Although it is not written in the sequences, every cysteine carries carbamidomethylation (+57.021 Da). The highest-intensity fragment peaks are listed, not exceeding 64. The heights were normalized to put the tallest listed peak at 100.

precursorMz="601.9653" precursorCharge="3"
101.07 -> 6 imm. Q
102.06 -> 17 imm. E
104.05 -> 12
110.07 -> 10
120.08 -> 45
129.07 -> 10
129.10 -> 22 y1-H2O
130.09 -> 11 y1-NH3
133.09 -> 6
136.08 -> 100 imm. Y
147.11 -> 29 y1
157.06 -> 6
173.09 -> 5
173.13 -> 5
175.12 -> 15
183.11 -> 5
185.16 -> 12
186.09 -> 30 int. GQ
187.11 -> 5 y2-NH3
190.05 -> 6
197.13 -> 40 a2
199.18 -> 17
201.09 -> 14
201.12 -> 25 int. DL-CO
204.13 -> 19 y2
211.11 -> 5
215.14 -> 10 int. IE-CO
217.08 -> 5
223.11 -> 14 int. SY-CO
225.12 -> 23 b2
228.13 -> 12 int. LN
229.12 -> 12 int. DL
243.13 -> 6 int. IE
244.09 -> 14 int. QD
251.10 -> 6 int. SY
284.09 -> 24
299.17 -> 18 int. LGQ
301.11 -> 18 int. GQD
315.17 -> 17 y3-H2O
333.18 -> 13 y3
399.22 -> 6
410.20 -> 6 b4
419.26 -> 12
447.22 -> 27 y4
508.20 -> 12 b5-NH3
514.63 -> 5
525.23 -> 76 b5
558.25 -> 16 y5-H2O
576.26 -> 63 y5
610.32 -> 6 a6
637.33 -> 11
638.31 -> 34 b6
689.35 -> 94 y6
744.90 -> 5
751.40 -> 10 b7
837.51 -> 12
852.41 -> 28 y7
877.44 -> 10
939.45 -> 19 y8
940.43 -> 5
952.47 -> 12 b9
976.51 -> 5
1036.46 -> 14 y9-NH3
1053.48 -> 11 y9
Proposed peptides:
1. (-17.03)-QLGQDLLNSYIENEGK, probability 0.99
PTMs: cyclisation to pyroglutamate on the N-terminus
Chemical formula: C78H122N20O29
Calculated mass: 1802.8687 Da
Error: +3.0 ppm
Share of listed intensity explained: 76%
Backbone bonds with an ion: 13 of 15
Taxon: Homo sapiens
Neutral mass: 1802.874 Da

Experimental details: The sample derives from Homo sapiens. Sample conditions: material: colorectal tissue, microdissected cells (FFPE); clinical group: cancer. Digestion protease: trypsin. Tandem mass spectra were obtained by HCD.